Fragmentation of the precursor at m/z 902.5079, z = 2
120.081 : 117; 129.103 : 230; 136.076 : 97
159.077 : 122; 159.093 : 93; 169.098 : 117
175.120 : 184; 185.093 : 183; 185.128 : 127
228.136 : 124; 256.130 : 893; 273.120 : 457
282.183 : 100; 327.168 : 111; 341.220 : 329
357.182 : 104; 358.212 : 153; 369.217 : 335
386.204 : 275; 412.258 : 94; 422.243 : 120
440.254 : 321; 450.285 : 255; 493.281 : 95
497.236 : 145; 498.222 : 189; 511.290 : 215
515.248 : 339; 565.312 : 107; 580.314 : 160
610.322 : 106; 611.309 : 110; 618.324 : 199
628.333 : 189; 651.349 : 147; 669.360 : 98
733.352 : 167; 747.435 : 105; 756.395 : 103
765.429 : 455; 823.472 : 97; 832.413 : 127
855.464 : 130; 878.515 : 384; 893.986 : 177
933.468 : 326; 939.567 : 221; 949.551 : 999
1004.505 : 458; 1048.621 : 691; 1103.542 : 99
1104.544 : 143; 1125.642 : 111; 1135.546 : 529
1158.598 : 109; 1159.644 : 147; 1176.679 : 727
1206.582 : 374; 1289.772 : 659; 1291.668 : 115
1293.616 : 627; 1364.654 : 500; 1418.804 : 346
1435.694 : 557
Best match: SANLELQVALSLDKFR - very high, 99%
Modifications: none | Theoretical neutral mass: 1802.9890 Da | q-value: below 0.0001 | Source protein: Ribosome hibernation promoting factor (yfiA, Q72BK6) | Species: Nitratidesulfovibrio vulgaris | Measured neutral mass: 1803.001 Da | Residues whose order the peaks leave open: S1-A2, S11-L12, K14-F15
Ions assigned: y8 = 949.55, y10 = 1176.68, y9 = 1048.62, y11 = 1289.77, b3 = 273.12, y6 = 765.43, y7 = 878.52, y12 = 1418.80, b5 = 515.25, LQV internal = 341.22, b4 = 386.20, y3 = 450.29, b6 = 628.33, b5-17 = 498.22, y1 = 175.12, prec-17^2 = 893.99, a4 = 358.21, y10-17 = 1159.64, b5-18 = 497.24, b8 = 855.46, AL internal = 185.13, NL internal = 228.14, b2 = 159.08, imm F = 120.08, b6-17 = 611.31, y4 = 565.31, b6-18 = 610.32, b7 = 756.40, y14^2 = 823.47, LQVA internal = 412.26
Looks chimeric with: SPAIAASAMATVDELSGGR/2 at m/z 902.45, with b2 = 185.09, b3 = 256.13, b4 = 369.22, b5 = 440.25, b6 = 511.29, y6 = 618.32, b8 = 669.36, y7 = 733.35, y9 = 933.47, y10 = 1004.51, y11 = 1135.55, y12 = 1206.58, y13 = 1293.62, y14 = 1364.65, y15 = 1435.69

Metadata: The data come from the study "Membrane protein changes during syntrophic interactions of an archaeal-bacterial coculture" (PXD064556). The study's record names Nitratidesulfovibrio vulgaris str. Hildenborough and Methanococcus maripaludis S2. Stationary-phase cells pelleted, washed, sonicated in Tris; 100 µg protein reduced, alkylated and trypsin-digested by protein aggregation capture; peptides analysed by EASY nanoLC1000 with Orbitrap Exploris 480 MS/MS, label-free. Recorded for this sample: material: whole cells; medium: CCMA medium, anaerobic, 37 °C; time: stationary phase. Protein cleavage by trypsin. The measurements used Orbitrap Exploris 480 as the mass spectrometer and HCD for fragmentation.